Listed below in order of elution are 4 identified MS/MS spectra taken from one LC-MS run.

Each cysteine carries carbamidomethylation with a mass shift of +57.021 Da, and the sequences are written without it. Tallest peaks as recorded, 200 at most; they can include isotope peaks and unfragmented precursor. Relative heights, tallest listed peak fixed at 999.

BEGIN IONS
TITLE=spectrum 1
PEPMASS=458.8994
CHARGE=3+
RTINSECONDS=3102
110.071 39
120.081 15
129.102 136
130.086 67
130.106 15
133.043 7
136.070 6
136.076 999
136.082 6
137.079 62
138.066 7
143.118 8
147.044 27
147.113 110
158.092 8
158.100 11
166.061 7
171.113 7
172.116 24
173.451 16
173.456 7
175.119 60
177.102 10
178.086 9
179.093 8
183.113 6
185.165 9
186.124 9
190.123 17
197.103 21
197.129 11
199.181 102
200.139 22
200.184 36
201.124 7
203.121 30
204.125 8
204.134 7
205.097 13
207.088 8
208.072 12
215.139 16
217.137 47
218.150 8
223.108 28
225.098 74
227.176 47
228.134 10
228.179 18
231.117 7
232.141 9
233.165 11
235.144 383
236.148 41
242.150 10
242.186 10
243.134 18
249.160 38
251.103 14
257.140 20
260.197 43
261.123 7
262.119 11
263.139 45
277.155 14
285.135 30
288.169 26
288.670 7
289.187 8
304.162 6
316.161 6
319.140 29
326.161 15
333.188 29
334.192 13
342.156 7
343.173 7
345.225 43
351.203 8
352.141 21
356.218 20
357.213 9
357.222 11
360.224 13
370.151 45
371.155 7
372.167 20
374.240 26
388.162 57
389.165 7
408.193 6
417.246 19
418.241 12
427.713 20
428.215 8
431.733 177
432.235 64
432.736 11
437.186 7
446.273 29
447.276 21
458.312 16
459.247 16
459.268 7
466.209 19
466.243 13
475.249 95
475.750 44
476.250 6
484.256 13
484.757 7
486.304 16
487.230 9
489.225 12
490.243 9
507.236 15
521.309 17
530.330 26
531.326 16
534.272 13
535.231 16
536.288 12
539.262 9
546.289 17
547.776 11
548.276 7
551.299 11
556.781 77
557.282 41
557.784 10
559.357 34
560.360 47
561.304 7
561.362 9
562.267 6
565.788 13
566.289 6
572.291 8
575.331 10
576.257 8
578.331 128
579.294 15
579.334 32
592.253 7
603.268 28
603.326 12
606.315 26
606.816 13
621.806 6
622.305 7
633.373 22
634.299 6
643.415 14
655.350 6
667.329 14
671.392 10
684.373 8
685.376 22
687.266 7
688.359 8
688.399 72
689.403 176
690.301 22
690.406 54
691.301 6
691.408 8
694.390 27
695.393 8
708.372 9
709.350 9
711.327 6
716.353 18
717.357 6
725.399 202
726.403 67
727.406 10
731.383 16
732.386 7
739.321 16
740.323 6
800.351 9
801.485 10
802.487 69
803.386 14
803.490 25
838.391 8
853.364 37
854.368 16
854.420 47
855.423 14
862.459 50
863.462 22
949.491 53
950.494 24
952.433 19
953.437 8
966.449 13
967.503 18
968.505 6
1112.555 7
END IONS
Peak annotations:
- Imm-H, 110.071
- Imm-F, 120.081
- y1-H2O, 129.102
- y1-NH3, 130.086
- y1-H2O iso1, 130.106
- Imm-Y, 136.076
- Imm-Y iso1, 137.079
- y1, 147.113
- internal FG-CO, 177.102
- internal SH-CO, 197.103
- internal NL-CO, 200.139
- internal FG, 205.097
- internal SH-H2O, 207.088
- internal YS-CO, 223.108
- internal SH, 225.098
- internal NL, 228.134
- a2, 235.144
- a2 iso1, 236.148
- y2-H2O, 242.186
- internal YS, 251.103
- internal HF-CO, 257.140
- y2, 260.197
- internal FN, 262.119
- b2, 263.139
- internal HF, 285.135
- internal GFN, 319.140
- internal HFG, 342.156
- y3-NH3, 357.213
- internal YSH-H2O, 370.151
- internal YSH-H2O iso1, 371.155
- internal SHF, 372.167
- y3, 374.240
- internal YSH, 388.162
- internal YSH iso1, 389.165
- b3-H2O, 408.193
- y7^2, 431.733
- y7^2 iso1, 432.235
- y7^2 iso2, 432.736
- internal FGFN, 466.209
- y8-H2O^2, 466.243
- y8^2, 475.249
- y8^2 iso1, 475.750
- y8^2 iso2, 476.250
- internal VYSH, 487.230
- internal HFGF, 489.225
- y4, 521.309
- internal YSHF, 535.231
- y9-H2O^2, 547.776
- y9-H2O^2 iso1, 548.276
- y9^2, 556.781
- y9^2 iso1, 557.282
- y9^2 iso2, 557.784
- y5-NH3, 561.304
- y5, 578.331
- y5 iso1, 579.334
- y10^2, 606.315
- y10^2 iso1, 606.816
- y6-NH3, 708.372
- y6, 725.399
- y6 iso1, 726.403
- y6 iso2, 727.406
- y7, 862.459
- y7 iso1, 863.462
- y8, 949.491
- y8 iso1, 950.494
- y9, 1112.555
Possible peptides:
- YVYSHFGFNLK (prob. 99%)
Calculated mass: 1373.6768 Da; Species: Sulfurospirillum multivorans

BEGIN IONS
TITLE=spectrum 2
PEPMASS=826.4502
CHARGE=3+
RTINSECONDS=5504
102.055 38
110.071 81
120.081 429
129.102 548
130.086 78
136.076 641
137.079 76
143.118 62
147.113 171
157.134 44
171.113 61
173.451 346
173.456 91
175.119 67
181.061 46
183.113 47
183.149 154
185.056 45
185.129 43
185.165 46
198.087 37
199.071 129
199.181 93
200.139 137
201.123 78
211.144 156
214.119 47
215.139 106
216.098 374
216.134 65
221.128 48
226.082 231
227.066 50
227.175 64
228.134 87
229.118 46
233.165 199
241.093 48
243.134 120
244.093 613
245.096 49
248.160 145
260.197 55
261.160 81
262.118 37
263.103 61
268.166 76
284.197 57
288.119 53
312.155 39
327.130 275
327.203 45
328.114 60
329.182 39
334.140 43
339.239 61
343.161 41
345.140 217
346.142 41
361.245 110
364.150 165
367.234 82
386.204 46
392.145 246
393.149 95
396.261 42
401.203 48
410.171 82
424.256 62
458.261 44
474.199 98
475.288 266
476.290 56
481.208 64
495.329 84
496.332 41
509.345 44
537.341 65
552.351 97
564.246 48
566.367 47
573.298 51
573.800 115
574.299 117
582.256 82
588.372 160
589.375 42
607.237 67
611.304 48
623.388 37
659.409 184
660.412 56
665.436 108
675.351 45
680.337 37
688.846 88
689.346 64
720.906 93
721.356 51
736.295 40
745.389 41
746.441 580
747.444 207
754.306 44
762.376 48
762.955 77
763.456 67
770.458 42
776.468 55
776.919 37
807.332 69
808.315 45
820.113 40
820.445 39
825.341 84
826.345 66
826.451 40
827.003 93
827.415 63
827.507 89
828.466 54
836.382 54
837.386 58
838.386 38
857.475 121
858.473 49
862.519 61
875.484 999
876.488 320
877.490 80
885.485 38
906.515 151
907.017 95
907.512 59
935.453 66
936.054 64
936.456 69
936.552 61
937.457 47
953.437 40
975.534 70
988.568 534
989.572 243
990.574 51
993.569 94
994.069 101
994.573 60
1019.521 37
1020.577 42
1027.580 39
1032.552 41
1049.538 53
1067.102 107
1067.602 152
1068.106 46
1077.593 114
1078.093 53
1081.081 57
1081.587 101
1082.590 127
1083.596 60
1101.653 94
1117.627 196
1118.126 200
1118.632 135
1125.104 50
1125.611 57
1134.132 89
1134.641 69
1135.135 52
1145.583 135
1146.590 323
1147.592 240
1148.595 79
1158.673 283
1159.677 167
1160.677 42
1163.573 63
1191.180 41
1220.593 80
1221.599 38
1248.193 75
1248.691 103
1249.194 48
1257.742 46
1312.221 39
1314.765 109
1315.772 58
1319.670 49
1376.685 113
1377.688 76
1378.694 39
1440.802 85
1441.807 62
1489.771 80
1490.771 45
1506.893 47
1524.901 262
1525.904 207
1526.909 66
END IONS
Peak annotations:
- Imm-E, 102.055
- Imm-F, 120.081
- y1-H2O, 129.102
- y1-NH3, 130.086
- internal IG-CO, 143.118
- y1, 147.113
- internal AI-CO, 157.134
- internal IG, 171.113
- internal PI-CO, 183.149
- internal AI, 185.129
- internal LI-CO, 199.181
- internal AK, 200.139
- internal PI, 211.144
- internal GVG, 214.119
- internal LT, 215.139
- a2, 216.098
- b2-H2O, 226.082
- b2-NH3, 227.066
- internal LI, 227.175
- internal IN, 228.134
- internal IE, 243.134
- b2, 244.093
- b2 iso1, 245.096
- y2, 248.160
- internal FD, 263.103
- internal PIG, 268.166
- internal GLI, 284.197
- internal ESA, 288.119
- b3-H2O, 327.130
- internal IGVG, 327.203
- b3-NH3, 328.114
- internal NLT, 329.182
- internal DFA, 334.140
- internal KPI, 339.239
- b3, 345.140
- internal TFD-H2O, 346.142
- y3, 361.245
- internal TFD, 364.150
- internal PIGV, 367.234
- internal SAIN, 386.204
- internal KPIG, 396.261
- internal IESA, 401.203
- internal FDF, 410.171
- internal PIGVG, 424.256
- y4-NH3, 458.261
- b4-H2O, 474.199
- y4, 475.288
- y4 iso1, 476.290
- internal FDFA, 481.208
- internal PIGVGL, 537.341
- y5, 588.372
- y5 iso1, 589.375
- b5, 607.237
- y6, 659.409
- y6 iso1, 660.412
- b13-NH3^2, 680.337
- b13^2, 688.846
- b13^2 iso1, 689.346
- b6-H2O, 736.295
- b14^2, 745.389
- y7, 746.441
- y7 iso1, 747.444
- b6, 754.306
- y15^2, 762.955
- y15^2 iso1, 763.456
- b7-H2O, 807.332
- b7-NH3, 808.315
- p^3, 826.451
- y8-H2O, 857.475
- y8-H2O iso1, 858.473
- y17^2, 862.519
- y8, 875.484
- y8 iso1, 876.488
- y8 iso2, 877.490
- y18^2, 936.054
- y18^2 iso1, 936.552
- b8, 953.437
- y9, 988.568
- y9 iso1, 989.572
- y9 iso2, 990.574
- y19^2, 993.569
- y19^2 iso1, 994.069
- y19^2 iso2, 994.573
- y20^2, 1067.102
- y20^2 iso1, 1067.602
- y20^2 iso2, 1068.106
- y10, 1101.653
- y21^2, 1117.627
- y21^2 iso1, 1118.126
- y21^2 iso2, 1118.632
- y11, 1158.673
- y11 iso1, 1159.677
- y11 iso2, 1160.677
- b10, 1163.573
- b11, 1220.593
- b11 iso1, 1221.599
- y12, 1257.742
- y13, 1314.765
- y13 iso1, 1315.772
- b12, 1319.670
- b13, 1376.685
- b13 iso1, 1377.688
- b13 iso2, 1378.694
- b14, 1489.771
- b14 iso1, 1490.771
- y15-H2O, 1506.893
- y15, 1524.901
- y15 iso1, 1525.904
- y15 iso2, 1526.909
Possible peptides:
- NETFDFAKPIGVGLIESAINLTK (prob. 99%)
Calculated mass: 2476.3213 Da; Species: Sulfurospirillum multivorans

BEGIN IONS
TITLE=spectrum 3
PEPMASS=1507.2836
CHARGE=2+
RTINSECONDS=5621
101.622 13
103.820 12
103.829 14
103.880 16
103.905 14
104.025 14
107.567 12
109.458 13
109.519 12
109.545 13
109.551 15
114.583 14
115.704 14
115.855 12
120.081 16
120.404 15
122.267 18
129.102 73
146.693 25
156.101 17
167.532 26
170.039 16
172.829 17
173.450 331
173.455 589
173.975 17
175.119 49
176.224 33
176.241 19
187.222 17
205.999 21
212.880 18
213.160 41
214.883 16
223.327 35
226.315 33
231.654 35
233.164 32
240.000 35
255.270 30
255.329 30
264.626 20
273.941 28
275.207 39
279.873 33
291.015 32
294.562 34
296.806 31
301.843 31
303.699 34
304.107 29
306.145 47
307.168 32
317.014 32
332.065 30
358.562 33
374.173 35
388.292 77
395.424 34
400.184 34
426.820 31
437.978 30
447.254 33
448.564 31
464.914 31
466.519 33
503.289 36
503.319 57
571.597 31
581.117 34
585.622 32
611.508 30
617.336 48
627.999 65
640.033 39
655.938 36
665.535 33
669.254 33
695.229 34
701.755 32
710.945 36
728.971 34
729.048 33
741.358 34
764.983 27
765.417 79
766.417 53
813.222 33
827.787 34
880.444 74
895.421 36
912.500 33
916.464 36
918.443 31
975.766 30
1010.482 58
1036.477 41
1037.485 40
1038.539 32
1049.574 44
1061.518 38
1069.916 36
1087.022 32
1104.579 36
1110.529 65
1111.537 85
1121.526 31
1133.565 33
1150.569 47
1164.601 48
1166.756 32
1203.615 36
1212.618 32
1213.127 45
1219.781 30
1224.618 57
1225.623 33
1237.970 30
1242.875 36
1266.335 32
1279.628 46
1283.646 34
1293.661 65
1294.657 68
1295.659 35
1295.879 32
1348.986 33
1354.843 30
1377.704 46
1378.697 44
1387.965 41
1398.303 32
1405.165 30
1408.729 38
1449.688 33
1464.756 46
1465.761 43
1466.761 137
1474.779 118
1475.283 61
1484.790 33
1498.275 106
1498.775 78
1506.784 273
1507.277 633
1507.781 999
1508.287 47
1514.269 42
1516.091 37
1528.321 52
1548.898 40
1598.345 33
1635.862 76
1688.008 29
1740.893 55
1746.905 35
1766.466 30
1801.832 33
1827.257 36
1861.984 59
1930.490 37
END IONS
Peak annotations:
- Imm-F, 120.081
- y1, 175.119
- a2, 233.164
- y4, 503.289
- y5, 617.336
- y9, 1049.574
- b9, 1061.518
- y10, 1164.601
- y21-H2O^2, 1203.615
- y21^2, 1212.618
- y21^2 iso1, 1213.127
- y11, 1279.628
- p-H2O^2, 1498.275
- p-H2O^2 iso1, 1498.775
- p^2, 1507.277
- p^2 iso1, 1507.781
- p^2 iso2, 1508.287
- y14-H2O, 1635.862
- y15, 1740.893
Possible peptides:
- LFLTDDENLLVSVFKDDLTAFNAEKR (prob. 90%)
Calculated mass: 3012.5444 Da; Species: Sulfurospirillum multivorans
Further peaks fit a co-eluting peptide: LVVDGQM[+15.9949]YGGLVQGIGLALTEDFDDLKK, charge 2, m/z 1505.78; its peaks: b2 213.160, y2 275.207, y3 388.292, y4 503.319, y6 765.417, y7 880.444, b10 1036.477, y9 1110.529, y11 1294.657, y13 1464.756, y17 1861.984

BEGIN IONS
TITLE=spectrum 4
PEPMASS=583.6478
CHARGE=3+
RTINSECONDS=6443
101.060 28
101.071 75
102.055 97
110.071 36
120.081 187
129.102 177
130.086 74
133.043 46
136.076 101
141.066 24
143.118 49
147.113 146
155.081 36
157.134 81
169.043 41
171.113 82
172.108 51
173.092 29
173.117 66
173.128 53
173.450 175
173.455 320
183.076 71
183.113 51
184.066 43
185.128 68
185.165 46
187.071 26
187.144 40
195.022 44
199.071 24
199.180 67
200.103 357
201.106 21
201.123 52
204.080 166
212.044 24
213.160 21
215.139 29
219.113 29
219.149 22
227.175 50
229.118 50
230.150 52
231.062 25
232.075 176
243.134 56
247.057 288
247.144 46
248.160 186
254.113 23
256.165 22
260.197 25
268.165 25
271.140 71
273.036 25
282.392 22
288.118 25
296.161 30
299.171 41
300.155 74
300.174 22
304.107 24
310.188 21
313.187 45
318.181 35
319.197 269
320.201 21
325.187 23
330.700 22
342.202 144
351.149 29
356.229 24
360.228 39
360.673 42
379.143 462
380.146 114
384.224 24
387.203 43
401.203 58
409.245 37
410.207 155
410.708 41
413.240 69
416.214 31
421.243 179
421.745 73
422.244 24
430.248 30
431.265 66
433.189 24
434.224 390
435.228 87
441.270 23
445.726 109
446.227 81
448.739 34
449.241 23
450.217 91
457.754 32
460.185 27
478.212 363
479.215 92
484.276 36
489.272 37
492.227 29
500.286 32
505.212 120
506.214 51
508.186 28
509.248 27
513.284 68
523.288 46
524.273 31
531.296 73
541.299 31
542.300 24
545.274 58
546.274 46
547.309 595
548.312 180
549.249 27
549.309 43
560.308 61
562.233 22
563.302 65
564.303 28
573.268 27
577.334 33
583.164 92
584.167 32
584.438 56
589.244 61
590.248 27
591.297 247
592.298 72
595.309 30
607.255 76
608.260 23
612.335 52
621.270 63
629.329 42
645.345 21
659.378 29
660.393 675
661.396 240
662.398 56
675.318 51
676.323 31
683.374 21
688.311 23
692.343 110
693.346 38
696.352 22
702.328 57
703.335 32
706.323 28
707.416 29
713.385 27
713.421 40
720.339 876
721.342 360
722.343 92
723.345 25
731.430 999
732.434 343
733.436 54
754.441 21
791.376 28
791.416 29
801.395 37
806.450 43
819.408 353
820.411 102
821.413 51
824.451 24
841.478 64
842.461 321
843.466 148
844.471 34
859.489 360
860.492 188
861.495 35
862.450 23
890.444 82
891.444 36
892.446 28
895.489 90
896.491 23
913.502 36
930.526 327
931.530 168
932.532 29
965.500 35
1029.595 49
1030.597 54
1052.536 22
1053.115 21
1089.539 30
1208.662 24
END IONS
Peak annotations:
- Imm-Q, 101.071
- Imm-E, 102.055
- Imm-F, 120.081
- y1-H2O, 129.102
- y1-NH3, 130.086
- a1, 133.043
- internal VA-CO, 143.118
- y1, 147.113
- internal AT-H2O, 155.081
- internal AI-CO, 157.134
- internal VA, 171.113
- internal AQ-CO, 172.108
- internal AT, 173.092
- internal AI, 185.128
- internal VL-CO, 185.165
- internal DA, 187.071
- internal IL-CO, 199.180
- internal AQ, 200.103
- internal AQ iso1, 201.106
- internal EV-CO, 201.123
- a2, 204.080
- internal VL, 213.160
- internal LE-CO, 215.139
- internal AF, 219.113
- internal FV-CO, 219.149
- internal IL, 227.175
- internal EV, 229.118
- y2-H2O, 230.150
- b2, 232.075
- internal LE, 243.134
- internal FV, 247.144
- y2, 248.160
- internal AQA, 271.140
- internal DAT, 288.118
- internal VAQ, 299.171
- internal EVA, 300.155
- internal QAI, 313.187
- internal AFV, 318.181
- y3, 319.197
- y3 iso1, 320.201
- y6^2, 330.700
- internal VLE, 342.202
- a3, 351.149
- internal FVL, 360.228
- b3, 379.143
- b3 iso1, 380.146
- internal AQAI, 384.224
- internal LDAT, 401.203
- internal LEVA, 413.240
- y4-H2O, 416.214
- y8-H2O^2, 421.243
- y8-H2O^2 iso1, 421.745
- y8-H2O^2 iso2, 422.244
- y8^2, 430.248
- internal AFVL, 431.265
- y4, 434.224
- y4 iso1, 435.228
- internal VLEV, 441.270
- a4, 450.217
- b4, 478.212
- b4 iso1, 479.215
- internal FVLE, 489.272
- y5, 547.309
- y5 iso1, 548.312
- a5, 563.302
- a5 iso1, 564.303
- b5, 591.297
- b5 iso1, 592.298
- y6, 660.393
- y6 iso1, 661.396
- y6 iso2, 662.398
- a6, 692.343
- a6 iso1, 693.346
- b6-H2O, 702.328
- b6-H2O iso1, 703.335
- y7-H2O, 713.421
- b6, 720.339
- b6 iso1, 721.342
- b6 iso2, 722.343
- b6 iso3, 723.345
- y7, 731.430
- y7 iso1, 732.434
- y7 iso2, 733.436
- a7, 791.416
- b7-H2O, 801.395
- b7, 819.408
- b7 iso1, 820.411
- b7 iso2, 821.413
- y8-H2O, 841.478
- y8-NH3, 842.461
- y8-NH3 iso1, 843.466
- y8-NH3 iso2, 844.471
- y8, 859.489
- y8 iso1, 860.492
- y8 iso2, 861.495
- a8, 862.450
- b8, 890.444
- b8 iso1, 891.444
- b8 iso2, 892.446
- y9-NH3, 913.502
- y9, 930.526
- y9 iso1, 931.530
- y9 iso2, 932.532
- y10, 1029.595
- y10 iso1, 1030.597
- b10, 1089.539
Possible peptides:
- CAFVLEVAQAILDATK (prob. 99%)
Calculated mass: 1747.9179 Da; Species: Sulfurospirillum multivorans

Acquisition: Organisms in this study: Sulfurospirillum multivorans and Sulfurospirillum cavolei NBRC 109482. Proteomics of Sulfurospirillum multivorans and Sulfurospirillum cavolei to study fermentative hydrogen production. Cells were grown on pyruvate alone (fermentation) or pyruvate with fumarate as electron acceptor (respiration), and their proteomes were compared to identify the hydrogenase and enzymes involved in fermentation. Sample details: material: cells; extract: crude extract, short SDS gel cleanup. Protease used: trypsin. The measurements used Orbitrap Fusion as the mass spectrometer and HCD for fragmentation.